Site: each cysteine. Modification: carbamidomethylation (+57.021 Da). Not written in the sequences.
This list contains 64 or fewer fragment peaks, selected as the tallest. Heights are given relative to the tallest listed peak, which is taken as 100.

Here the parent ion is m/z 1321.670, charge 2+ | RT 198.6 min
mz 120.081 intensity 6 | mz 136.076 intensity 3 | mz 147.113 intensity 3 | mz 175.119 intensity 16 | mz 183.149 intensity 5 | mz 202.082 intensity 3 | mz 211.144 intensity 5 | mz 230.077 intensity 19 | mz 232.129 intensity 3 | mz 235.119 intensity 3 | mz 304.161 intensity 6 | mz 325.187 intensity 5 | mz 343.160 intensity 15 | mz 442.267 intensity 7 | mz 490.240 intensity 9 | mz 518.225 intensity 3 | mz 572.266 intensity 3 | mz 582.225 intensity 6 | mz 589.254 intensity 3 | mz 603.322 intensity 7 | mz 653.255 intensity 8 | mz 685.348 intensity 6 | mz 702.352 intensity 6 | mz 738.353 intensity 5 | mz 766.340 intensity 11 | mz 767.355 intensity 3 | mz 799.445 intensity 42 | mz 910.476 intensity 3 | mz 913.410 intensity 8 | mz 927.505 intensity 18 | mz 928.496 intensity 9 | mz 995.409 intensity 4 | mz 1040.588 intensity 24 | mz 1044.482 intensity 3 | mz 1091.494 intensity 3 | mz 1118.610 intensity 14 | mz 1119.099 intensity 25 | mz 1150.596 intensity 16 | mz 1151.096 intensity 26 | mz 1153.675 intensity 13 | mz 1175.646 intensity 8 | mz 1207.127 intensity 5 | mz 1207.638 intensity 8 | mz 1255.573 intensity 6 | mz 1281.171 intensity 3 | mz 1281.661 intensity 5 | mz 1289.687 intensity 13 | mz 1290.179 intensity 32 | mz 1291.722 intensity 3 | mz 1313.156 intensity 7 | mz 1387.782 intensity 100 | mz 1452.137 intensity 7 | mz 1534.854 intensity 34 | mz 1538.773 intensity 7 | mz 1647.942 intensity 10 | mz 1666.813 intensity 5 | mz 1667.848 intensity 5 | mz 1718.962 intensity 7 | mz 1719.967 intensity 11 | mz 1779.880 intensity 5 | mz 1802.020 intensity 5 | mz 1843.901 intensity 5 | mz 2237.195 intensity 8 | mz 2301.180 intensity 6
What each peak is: y11+ at 1387.78, y6+ at 799.45, y12+ at 1534.85, y19++ M+1 at 1151.10, y8+ at 1040.59, b2+ at 230.08, y7+ at 927.51, y19++ at 1150.60, y1+ at 175.12, b3+ at 343.16, y9+ at 1153.68, y14+ M+1 at 1719.97, y13+ at 1647.94, y3+ at 490.24, int. PSSYM[Oxidation]A at 653.26, y20++ M+1 at 1207.64, y14+ at 1718.96, y4+ at 603.32, prec-NH3++ at 1313.16, y2+ at 304.16, imm F at 120.08, int. PSSYM[Oxidation] at 582.23, b11+ at 1255.57, int. IP at 211.14, int. IP-CO at 183.15, int. QPV at 325.19, y20++ at 1207.13, b16+ at 1843.90, b9+ at 995.41, imm Y at 136.08, int. PH at 235.12, y7-NH3+ at 910.48, a2+ at 202.08
Peptide: NDIPSSYM[Oxidation]ALFPHLLQPVLWER
P(correct): 99%
PTMs: oxidation on M8 | Molecular formula: C123H184N30O33S | Calculated monoisotopic mass: 2641.3363 Da | Matched intensity: 67% | Bonds covered: 14 of 21 | Neutral mass: 2641.325 Da | Residues the ladder does not order: N1-D2, P4-M8, P12-H13, P17-V18

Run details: Source species: Homo sapiens. HEK293 protein digest; peptides focused on 7 cm IPG strips (pH 3-10 linear or other gradients), strips cut into pieces, peptides eluted and analysed by LC-MS/MS on a Q Exactive. Sample details: run type: fraction series; strain: HEK293; material: cells; dose: 250 µg peptide; fraction: 04. Digested with trypsin. The spectra were recorded with HCD fragmentation.